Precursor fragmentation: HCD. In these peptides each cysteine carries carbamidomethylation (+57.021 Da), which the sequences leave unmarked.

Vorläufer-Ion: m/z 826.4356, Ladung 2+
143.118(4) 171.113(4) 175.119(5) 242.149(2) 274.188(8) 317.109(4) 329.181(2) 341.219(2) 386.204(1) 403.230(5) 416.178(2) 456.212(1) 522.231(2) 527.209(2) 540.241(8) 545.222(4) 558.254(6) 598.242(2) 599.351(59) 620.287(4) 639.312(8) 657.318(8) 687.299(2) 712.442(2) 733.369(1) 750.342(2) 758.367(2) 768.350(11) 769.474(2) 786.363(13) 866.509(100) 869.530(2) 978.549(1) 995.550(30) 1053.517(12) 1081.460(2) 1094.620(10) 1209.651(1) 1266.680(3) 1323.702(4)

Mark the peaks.
* 143.118 = a2
* 171.113 = b2
* 175.119 = y1
* 242.149 = b3
* 274.188 = y2
* 317.109 = internal-SGGD
* 329.181 = b4
* 386.204 = b5
* 403.230 = y3
* 540.241 = b7-H2O
* 558.254 = b7
* 599.351 = y5
* 639.312 = b8-H2O
* 657.318 = b8
* 712.442 = y6
* 758.367 = a9
* 768.350 = b9-H2O
* 786.363 = b9
* 866.509 = y8
* 995.550 = y9
* 1053.517 = b12
* 1094.620 = y10
* 1209.651 = y11
* 1266.680 = y12
* 1323.702 = y13

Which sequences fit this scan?
1. GLASGGDVEPGLPVEVR, 0.99